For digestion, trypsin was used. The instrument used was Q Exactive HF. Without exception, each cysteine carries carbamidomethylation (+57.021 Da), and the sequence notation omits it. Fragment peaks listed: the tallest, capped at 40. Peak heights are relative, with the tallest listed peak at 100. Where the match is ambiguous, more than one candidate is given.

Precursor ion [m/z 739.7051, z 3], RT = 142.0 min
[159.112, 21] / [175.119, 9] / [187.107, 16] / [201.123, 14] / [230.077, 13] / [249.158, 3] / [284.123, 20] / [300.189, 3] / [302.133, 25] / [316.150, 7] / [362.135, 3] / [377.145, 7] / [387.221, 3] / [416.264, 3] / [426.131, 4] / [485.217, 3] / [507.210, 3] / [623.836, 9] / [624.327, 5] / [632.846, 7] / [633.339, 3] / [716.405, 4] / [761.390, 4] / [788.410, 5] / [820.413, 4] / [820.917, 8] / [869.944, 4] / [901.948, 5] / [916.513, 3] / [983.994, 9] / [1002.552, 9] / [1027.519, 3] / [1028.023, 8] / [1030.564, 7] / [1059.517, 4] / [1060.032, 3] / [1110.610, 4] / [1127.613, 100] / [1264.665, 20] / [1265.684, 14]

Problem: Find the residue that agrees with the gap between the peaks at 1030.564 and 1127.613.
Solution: Measured gap 97.049 versus residue mass 97.053: a match to proline (P).

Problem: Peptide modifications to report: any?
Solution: Yes. Modification entry: oxidation on M7.

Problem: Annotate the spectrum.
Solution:
175.119	y1
716.405	y6
916.513	y8
1030.564	y9
1127.613	y10
1264.665	y11
632.846	y11(2+)
820.413	y14(2+)
901.948	y15(2+)
1059.517	y18(2+)
187.107	b2
302.133	b3
623.836	y11-H2O(2+)
624.327	y11-NH3(2+)
788.410	y14-CH4SO(2+)
869.944	y15-CH4SO(2+)
1027.519	y18-CH4SO(2+)
284.123	b3-H2O
159.112	a2
201.123	internal-SL
316.150	internal-SDL
426.131	internal-YDM[Oxidation]
507.210	internal-DLYD
820.917	y14(2+) iso1
1028.023	y18-CH4SO(2+) iso1

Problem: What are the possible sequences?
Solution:
#1 VSDLYDM[Oxidation]IHPNSLNNLTVR 0.99

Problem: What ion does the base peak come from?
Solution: m/z 1127.613: y10, the last 10 residues (PNSLNNLTVR), charge 1+.

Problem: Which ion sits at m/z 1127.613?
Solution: That peak, m/z 1127.613, is y10: the last 10 residues (PNSLNNLTVR), charge 1+.